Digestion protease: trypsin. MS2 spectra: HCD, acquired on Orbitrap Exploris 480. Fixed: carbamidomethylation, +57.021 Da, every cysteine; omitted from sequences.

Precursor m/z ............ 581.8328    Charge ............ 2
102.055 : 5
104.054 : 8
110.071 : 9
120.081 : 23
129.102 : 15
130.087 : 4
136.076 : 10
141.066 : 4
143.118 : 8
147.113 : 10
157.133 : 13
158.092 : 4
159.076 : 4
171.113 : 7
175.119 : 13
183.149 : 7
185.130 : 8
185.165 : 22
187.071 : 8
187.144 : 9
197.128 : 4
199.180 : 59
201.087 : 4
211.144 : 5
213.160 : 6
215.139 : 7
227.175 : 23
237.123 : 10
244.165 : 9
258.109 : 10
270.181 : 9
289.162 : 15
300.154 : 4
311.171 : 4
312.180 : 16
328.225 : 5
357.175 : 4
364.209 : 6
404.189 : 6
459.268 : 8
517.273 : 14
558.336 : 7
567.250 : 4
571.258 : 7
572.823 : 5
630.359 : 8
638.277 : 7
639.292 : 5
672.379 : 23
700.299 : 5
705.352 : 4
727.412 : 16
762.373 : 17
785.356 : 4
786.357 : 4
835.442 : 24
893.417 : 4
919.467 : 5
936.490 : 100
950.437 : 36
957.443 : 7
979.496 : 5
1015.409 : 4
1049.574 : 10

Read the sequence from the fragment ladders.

The precursor ion at m/z 581.8328 carries charge 2+, so its neutral mass is 1161.651 Da.

y-ion series, C-terminus onward, starting at 19.018 (water plus a proton):
y1 175.119: +156.101 = R
y? 459.268: +284.149 = tentatively Q + R, order unknown
y? 558.336: +99.068 = V
y? 672.379: +114.043 = N
y? 835.442: +163.063 = Y
y? 936.490: +101.048 = T
y? 1049.574: +113.084 = L/I
Difference between MH+ and the last y ion: 113.08 = L/I

b ions: N-terminus first, starting mass one proton (1.007):
b2 227.175: +226.168 = possibly L/I + L/I
b3 328.225: +101.050 = T

Together the steps give LLTYNV[284.149 Da]R, with each open stretch written as its mass. L is written for L/I.

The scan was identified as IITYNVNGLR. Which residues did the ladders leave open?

The gap of 284.149 is NGL, calculated 284.148.
The whole peptide comes to 1161.651 Da, against 1161.651 measured.

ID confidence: 99%
Ion assignments:
y8: 936.49
a2: 199.18
y7: 835.44
y6: 672.38
b2: 227.18
y1: 175.12
y9: 1049.57
immonium Y: 136.08
int. IT-CO: 187.14
y4: 459.27
int. GL-CO: 143.12
y5: 558.34
int. IT: 215.14
int. GL: 171.11
precursor-H2O++: 572.82
y8-NH3: 919.47
b3: 328.23
y1-NH3: 158.09
int. IT-H2O: 197.13
Another precursor seems to contribute: ASGHVDAFNDPLIDNR, 3+, precursor 580.95. Ions: b2 159.08, y2 289.16, y3 404.19, y4 517.27, b6 567.25, y5 630.36, y6 727.41, b8 785.36